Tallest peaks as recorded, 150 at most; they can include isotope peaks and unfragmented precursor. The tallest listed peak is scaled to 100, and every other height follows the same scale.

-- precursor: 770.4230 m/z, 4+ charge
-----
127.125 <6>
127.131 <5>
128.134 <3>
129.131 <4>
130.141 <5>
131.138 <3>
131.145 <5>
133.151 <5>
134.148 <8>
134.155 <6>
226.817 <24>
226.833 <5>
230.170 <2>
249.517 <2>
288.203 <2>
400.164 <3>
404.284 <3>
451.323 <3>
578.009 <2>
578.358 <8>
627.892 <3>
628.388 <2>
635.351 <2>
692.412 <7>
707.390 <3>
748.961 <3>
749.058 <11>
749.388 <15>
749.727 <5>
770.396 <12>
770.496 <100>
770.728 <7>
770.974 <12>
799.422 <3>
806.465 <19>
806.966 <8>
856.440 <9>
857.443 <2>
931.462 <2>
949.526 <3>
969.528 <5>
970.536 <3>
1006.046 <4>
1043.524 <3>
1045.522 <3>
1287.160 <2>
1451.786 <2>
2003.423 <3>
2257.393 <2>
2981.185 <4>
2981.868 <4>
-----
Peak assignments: 799.42 (y7), 856.44 (y8), 969.53 (y9), 404.28 (b1), 578.36 (b5++), 627.89 (b6++), 692.41 (b7++), 748.96 (b8++), 806.47 (b9++), 1006.05 (b13++), 400.16 (internal-PMGN), 127.13 (tag reporter), 127.13 (tag reporter), 128.13 (tag reporter), 129.13 (tag reporter), 130.14 (tag reporter), 131.14 (tag reporter), 131.15 (tag reporter), 133.15 (tag reporter), 134.15 (tag reporter), 134.16 (tag reporter), 628.39 (b6++ M+1), 806.97 (b9++ M+1), 857.44 (y8 M+1), 970.54 (y9 M+1)
Ranking:
1. (+304.21)-VGFDK(+304.21)VEIDPMGNVLGYIGHGPR (very likely)
Modifications: a TMTpro tag on the N-terminus and a TMTpro tag on K5
Molecular formula: C127[13C]14H222N32[15N]4O38S
Explained intensity: 35%
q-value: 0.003
Precursor neutral mass: 3077.663 Da
Order not fixed by the main ion series: G2-K5, P10-N13, Y17-R23

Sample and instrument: Enzyme used for proteolysis: trypsin. Acquisition instrument: Orbitrap Fusion Lumos.